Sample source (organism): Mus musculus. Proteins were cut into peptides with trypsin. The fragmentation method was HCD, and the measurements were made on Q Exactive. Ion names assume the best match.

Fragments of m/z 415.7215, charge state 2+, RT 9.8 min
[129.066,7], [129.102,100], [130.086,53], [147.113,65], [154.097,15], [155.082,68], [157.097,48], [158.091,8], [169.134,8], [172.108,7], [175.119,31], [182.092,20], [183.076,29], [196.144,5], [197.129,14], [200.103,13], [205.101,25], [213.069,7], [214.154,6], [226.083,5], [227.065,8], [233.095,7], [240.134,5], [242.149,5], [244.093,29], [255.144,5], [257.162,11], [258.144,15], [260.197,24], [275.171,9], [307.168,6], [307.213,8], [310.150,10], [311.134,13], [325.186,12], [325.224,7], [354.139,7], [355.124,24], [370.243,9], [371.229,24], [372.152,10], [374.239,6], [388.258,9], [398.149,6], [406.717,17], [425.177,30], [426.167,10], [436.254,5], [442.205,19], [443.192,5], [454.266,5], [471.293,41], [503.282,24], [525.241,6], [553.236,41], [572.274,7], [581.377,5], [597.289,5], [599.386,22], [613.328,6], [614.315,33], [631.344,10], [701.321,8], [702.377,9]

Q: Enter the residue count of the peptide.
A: Residue count: 7.

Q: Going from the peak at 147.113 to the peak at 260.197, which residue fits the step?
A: Difference 113.084, in line with leucine or isoleucine (L/I) (residue mass 113.084).

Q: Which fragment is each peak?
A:
- 147.113: y1
- 260.197: y2
- 388.258: y3
- 503.282: y4
- 631.344: y5
- 702.377: y6
- 200.103: b2
- 443.192: b4
- 129.102: y1-H2O
- 130.086: y1-NH3
- 370.243: y3-H2O
- 371.229: y3-NH3
- 613.328: y5-H2O
- 614.315: y5-NH3
- 307.168: y5-H2O^2+
- 182.092: b2-H2O
- 183.076: b2-NH3
- 310.150: b3-H2O
- 311.134: b3-NH3
- 425.177: b4-H2O
- 426.167: b4-NH3
- 553.236: b5-H2O
- 172.108: a2
- 406.717: prec-H2O^2+
- 214.154: int QI-CO
- 242.149: int QI
- 244.093: int QD
- 372.152: int QDQ

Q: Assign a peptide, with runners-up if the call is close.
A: QAQDQIK
Confidence: 99%

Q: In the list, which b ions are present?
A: b2 and b4.

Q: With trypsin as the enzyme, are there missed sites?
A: There are none.